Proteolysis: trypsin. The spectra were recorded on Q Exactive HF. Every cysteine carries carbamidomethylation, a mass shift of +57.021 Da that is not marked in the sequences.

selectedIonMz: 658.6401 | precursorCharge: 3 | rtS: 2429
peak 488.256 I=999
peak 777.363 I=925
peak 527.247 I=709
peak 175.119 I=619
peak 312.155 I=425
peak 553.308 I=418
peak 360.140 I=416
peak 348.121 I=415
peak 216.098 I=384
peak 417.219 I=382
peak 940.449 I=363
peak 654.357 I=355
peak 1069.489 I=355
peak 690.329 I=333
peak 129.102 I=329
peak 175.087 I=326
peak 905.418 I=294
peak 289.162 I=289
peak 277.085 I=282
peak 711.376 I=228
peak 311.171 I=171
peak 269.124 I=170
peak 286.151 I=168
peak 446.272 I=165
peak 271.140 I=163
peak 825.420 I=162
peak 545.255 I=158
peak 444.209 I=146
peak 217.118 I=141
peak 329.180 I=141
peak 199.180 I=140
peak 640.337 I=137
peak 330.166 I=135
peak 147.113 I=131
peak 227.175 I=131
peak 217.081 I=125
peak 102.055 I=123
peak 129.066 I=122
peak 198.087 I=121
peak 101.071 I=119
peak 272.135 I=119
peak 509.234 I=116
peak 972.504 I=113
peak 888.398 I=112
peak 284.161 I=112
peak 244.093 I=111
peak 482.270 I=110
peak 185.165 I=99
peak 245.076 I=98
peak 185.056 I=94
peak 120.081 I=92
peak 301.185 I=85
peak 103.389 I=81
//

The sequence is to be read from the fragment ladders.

Precursor record: m/z 658.6401 | charge 3+ | neutral mass 1972.898 Da.

y-ion ladder, read starting at the C-terminus, from H2O plus a proton (19.018):
y1 175.119: +156.101 = R
y2 289.162: +114.043 = N
y3 417.219: +128.057 = Q
y4 488.256: +71.037 = A
y? 690.329: +202.073 = a gap that may be A + M, or D + S (this step gives no order)
y? 777.363: +87.034 = S
y? 905.418: +128.055 = Q
What is left from the last y ion to MH+: 1068.49 = a gap (residues unknown)

b ladder as read from the N-terminus, with a proton (1.007) as the base:
b2 286.151: +285.144 = a gap that may be E + R, or V + W (this step gives no order)
b4 482.270: +196.119 = a gap that may be P + V (this step gives no order)
b5 553.308: +71.038 = A
b6 654.357: +101.049 = T
b7 711.376: +57.019 = G
b8 825.420: +114.044 = N
b9 940.449: +115.029 = D
b10 1069.489: +129.040 = E

The steps fix <285.144><196.119>ATGNDEQS<202.073>AQNR, where a mass stands for residues that they leave open.

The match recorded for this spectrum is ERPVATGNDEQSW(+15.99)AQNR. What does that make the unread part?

285.144: ER, 285.144 by calculation
196.119: PV, 196.121 by calculation
202.073: W(+15.99), 202.074 by calculation
Peptide mass: 1972.899 Da (calculated).

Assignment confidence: fairly high, 90%
Fragment matches:
ion	m/z
y1	175.12
y2	289.16
y3	417.22
y4	488.26
y5	690.33
y6	777.36
y7	905.42
b2	286.15
b4	482.27
b5	553.31
b6	654.36
b7	711.38
b8	825.42
b9	940.45
b10	1069.49
y2-NH3	272.14
y7-NH3	888.40
y7-H2O^2+	444.21
b2-NH3	269.12
a1	102.06
int. QS-H2O	198.09
int. QS	216.10
int. DE-CO	217.08
int. DE	245.08
int. VATG	329.18
imm. Q	101.07